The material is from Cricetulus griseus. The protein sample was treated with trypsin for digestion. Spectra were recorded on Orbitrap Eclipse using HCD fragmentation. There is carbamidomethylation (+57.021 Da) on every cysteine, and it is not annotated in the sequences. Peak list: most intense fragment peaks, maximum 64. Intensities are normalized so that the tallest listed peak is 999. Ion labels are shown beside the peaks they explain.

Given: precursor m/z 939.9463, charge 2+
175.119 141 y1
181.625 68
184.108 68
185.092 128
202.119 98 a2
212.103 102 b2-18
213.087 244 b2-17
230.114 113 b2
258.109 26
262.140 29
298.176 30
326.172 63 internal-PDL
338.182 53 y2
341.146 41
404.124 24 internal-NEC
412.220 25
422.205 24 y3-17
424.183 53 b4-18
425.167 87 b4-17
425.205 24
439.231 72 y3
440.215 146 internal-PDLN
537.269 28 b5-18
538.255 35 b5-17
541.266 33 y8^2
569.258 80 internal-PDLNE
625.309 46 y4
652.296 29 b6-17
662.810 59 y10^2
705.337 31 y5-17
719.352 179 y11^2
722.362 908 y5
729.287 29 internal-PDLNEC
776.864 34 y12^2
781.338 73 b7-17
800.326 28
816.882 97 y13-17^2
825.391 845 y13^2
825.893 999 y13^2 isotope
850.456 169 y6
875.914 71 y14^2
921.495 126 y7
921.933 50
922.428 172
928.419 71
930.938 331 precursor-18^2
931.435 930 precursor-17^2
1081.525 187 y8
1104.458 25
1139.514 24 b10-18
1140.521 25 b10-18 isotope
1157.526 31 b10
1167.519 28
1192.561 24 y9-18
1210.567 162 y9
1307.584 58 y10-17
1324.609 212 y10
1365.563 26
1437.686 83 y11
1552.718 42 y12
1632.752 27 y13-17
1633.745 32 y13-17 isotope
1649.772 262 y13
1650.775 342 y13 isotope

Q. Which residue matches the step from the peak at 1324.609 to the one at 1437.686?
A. Spacing 113.077 -> leucine or isoleucine (L/I), residue mass 113.084.

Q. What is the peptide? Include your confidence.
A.
1. QTPDLNECAKPWTYR 0.99

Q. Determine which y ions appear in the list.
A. y1, y2, y3, y4, y5, y6, y7, y8, y9, y10, y11, y12, y13 and y14.

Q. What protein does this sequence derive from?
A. Myb-binding protein 1A isoform X3 (Mybbp1a, A0A9J7GDD4), residues 529 to 543 (shared; other genes: 1).